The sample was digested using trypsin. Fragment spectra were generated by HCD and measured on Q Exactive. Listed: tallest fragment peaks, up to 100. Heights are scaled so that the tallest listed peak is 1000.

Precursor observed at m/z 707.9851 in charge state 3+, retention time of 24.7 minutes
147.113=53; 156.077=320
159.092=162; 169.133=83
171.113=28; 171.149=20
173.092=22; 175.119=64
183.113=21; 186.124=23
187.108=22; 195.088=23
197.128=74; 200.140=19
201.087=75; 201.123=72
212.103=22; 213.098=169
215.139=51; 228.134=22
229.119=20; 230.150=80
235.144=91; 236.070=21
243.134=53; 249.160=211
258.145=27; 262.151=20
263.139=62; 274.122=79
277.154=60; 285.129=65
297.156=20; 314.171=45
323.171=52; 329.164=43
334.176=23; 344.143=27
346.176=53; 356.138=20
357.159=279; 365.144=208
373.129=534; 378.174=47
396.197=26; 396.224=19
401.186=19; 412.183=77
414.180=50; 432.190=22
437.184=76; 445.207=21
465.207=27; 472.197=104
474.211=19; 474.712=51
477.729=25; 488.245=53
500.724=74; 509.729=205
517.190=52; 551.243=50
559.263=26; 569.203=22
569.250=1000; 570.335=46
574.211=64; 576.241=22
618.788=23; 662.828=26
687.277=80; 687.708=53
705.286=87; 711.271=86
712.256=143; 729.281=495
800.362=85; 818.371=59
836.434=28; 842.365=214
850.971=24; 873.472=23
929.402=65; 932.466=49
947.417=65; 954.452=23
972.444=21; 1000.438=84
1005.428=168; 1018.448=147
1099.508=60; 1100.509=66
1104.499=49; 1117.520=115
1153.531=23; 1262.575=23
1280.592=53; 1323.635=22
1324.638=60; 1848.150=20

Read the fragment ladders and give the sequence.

For the precursor at m/z 707.9851 in charge state 3+, the neutral mass is 2120.933 Da.

The y-ion series, read from the C-terminus, with a start of 19.018 (water plus a proton):
y1 156.077: +137.059 = H
y2 213.098: +57.021 = G
y3 373.129: +160.031 = C(+57.02)
y4 472.197: +99.068 = V
y5 569.250: +97.053 = P
y6 729.281: +160.031 = C(+57.02)
y7 842.365: +113.084 = L/I
y8 1005.428: +163.063 = Y
y9 1104.499: +99.071 = V
Subtracting the last y ion from MH+: 1017.44 = a gap, not read here

b-ion ladder, read starting at the N-terminus, from a single proton (1.007):
b(n) 705.286: +704.279 = a gap, not read here
b(n) 818.371: +113.085 = L/I
b(n) 947.417: +129.046 = E
b(n) 1018.448: +71.031 = A
b(n) 1117.520: +99.072 = V
b(n) 1280.592: +163.072 = Y

So far the sequence reads [704.279 Da]LEAVYLC[Carbamidomethyl]PVC[Carbamidomethyl]GH, with masses in place of the unread parts. I and L are not distinguished.

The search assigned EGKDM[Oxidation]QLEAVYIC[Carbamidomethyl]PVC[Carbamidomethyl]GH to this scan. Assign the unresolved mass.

- EGKDM[Oxidation]Q: calculated 704.280, observed 704.279
The whole peptide comes to 2120.933 Da, against 2120.933 measured.

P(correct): 99%
Annotated peaks:
- y1, 156.077
- y2, 213.098
- y3, 373.129
- y4, 472.197
- y5, 569.250
- y5 2+, 285.129
- y6, 729.281
- y6 2+, 365.144
- y7, 842.365
- y8, 1005.428
- y9, 1104.499
- b6, 705.286
- b7, 818.371
- b8, 947.417
- b8 2+, 474.211
- b9, 1018.448
- b9 2+, 509.729
- b10, 1117.520
- b10 2+, 559.263
- b11, 1280.592
- y2-H2O, 195.088
- b3-H2O, 297.156
- b4-H2O, 412.183
- b6-H2O, 687.277
- b6-H2O 2+, 344.143
- b7-H2O, 800.362
- b8-H2O, 929.402
- b8-H2O 2+, 465.207
- b9-CH4SO, 954.452
- b9-H2O, 1000.438
- b9-H2O 2+, 500.724
- b10-H2O, 1099.508
- b11-H2O, 1262.575
- internal-PV-CO, 169.133
- internal-AV, 171.113
- internal-EA-CO, 173.092
- internal-GK, 186.124
- internal-PV, 197.128
- internal-EA, 201.087
- internal-LE-CO, 215.139
- internal-VY-CO, 235.144
- internal-LE, 243.134
- internal-YI-CO, 249.160
- internal-VY, 263.139
- internal-IC[Carbamidomethyl], 274.122
- internal-YI, 277.154
- internal-LEA, 314.171
- internal-AVY, 334.176
- internal-C[Carbamidomethyl]PV, 357.159
- internal-PVC[Carbamidomethyl]G, 414.180
- internal-YIC[Carbamidomethyl], 437.184
- internal-C[Carbamidomethyl]PVC[Carbamidomethyl], 517.190
- b10-H2O 13C, 1100.509